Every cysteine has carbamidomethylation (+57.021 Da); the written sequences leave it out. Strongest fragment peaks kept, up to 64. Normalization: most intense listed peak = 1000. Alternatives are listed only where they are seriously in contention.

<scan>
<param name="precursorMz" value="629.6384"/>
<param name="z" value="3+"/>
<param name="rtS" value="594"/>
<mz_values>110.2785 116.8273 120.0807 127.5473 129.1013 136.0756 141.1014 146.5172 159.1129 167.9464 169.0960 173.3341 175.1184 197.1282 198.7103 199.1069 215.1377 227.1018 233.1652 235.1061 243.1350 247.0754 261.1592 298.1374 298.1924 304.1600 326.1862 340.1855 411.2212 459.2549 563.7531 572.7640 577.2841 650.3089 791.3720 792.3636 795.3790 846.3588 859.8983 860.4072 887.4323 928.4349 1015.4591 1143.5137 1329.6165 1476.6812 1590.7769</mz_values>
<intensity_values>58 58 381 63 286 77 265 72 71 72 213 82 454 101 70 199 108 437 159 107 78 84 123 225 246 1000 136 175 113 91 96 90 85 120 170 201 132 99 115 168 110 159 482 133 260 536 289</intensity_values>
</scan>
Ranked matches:
1. APELFSVQSHCVIDER | firm
Modified residues: only the fixed ones
Elemental formula: C81H127N23O27S
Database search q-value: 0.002
Stretches of unproven order: A1-P2, S6-V7, C11-D14
Peak labels: imm F (120.0807), a2 (141.1014), b2 (169.0960), y1 (175.1184), internal-PE-CO (199.1069), internal-PE (227.1018), internal-LF-CO (233.1652), internal-FS (235.1061), internal-LF (261.1592), b3 (298.1374), y2 (304.1600), internal-PEL (340.1855), b4 (411.2212), y9-NH3 2+ (563.7531), y6 (791.3720), b14 2+ (792.3636), y13 2+ (795.3790), y14 2+ (859.8983), y14 2+ M+1 (860.4072), y7 (928.4349), y8 (1015.4591), y9 (1143.5137), y11 (1329.6165), y12 (1476.6812)

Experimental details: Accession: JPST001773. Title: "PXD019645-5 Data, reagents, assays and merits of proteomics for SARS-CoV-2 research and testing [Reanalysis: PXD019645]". Protease for the digest: trypsin. Measured on Orbitrap Fusion Lumos.